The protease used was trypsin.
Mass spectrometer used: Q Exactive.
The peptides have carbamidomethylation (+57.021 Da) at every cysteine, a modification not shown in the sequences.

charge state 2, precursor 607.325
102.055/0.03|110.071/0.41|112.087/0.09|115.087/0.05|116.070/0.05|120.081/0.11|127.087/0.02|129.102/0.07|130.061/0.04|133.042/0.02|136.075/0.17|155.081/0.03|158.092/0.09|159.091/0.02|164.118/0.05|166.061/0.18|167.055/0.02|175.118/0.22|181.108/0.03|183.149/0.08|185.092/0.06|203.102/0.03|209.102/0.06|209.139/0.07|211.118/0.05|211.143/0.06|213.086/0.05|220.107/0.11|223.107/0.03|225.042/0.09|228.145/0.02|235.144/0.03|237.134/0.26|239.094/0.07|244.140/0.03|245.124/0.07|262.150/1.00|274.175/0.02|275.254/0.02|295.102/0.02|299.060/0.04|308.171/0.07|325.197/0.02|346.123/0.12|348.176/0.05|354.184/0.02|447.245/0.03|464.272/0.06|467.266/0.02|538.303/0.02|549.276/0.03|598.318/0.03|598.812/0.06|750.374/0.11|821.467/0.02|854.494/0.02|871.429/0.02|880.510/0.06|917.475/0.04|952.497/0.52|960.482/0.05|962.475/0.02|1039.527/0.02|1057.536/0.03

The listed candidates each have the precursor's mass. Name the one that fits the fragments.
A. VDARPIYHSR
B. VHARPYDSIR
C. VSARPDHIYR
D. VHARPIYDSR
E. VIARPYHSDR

D (VHARPIYDSR). Number of matched b and y ions: 4 for A, 6 for B, 2 for C, 8 for D and 2 for E.

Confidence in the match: 99%
Labelled peaks: 175.118 -> y1, 262.150 -> y2, 750.374 -> y6, 237.134 -> b2, 308.171 -> b3, 464.272 -> b4, 952.497 -> b8, 1039.527 -> b9, 158.092 -> y1-NH3, 244.140 -> y2-H2O, 245.124 -> y2-NH3, 960.482 -> y8-NH3, 549.276 -> y9-NH3²⁺, 447.245 -> b4-NH3, 209.139 -> a2, 598.318 -> precursor-H2O²⁺, 598.812 -> precursor-NH3²⁺, 181.108 -> int. HA-CO, 183.149 -> int. PI-CO, 209.102 -> int. HA, 211.143 -> int. PI, 228.145 -> int. AR, 325.197 -> int. ARP, 110.071 -> immonium H, 112.087 -> immonium R-NH3, 136.075 -> immonium Y